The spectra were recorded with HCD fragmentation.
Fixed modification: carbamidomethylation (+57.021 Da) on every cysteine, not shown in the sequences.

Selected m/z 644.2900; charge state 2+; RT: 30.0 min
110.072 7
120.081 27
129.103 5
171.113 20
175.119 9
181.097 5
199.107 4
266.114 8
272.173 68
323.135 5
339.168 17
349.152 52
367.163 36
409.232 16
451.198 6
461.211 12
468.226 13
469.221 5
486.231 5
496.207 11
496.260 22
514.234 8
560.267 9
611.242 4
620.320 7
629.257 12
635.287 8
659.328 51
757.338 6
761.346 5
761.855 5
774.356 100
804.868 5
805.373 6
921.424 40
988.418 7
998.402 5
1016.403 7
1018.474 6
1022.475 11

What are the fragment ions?
y1 +R 175.119, y2 +P 272.173, y3 +H 409.232, y4 +S 496.260, y5 +Y 659.328, y6 +D 774.356, y7 +F 921.424, y7^2 461.211, y8 +T 1022.475, y9^2 +P 560.267, b3 +[-17.0265]-QGP 266.114, b4 +T 367.163, b5 +F 514.234, b6 +D 629.257, b4-H2O 349.152, b6-H2O 611.242, b9-H2O 998.402, a4 339.168, precursor-H2O^2 635.287, int(PT-CO) 171.113, int(PT-H2O) 181.097, int(PT) 199.107, imm(H) 110.072, imm(F) 120.081

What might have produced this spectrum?
1) [-17.0265]-QGPTFDYSHPR, 0.99

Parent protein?
Beta-1,4-galactosyltransferase 3 (B4GALT3, O60512), residues 42 to 52.

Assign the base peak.
mz=774.356; ion=y6; description=the last 6 residues (DYSHPR), charge 1+

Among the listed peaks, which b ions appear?
b3, b4, b5 and b6.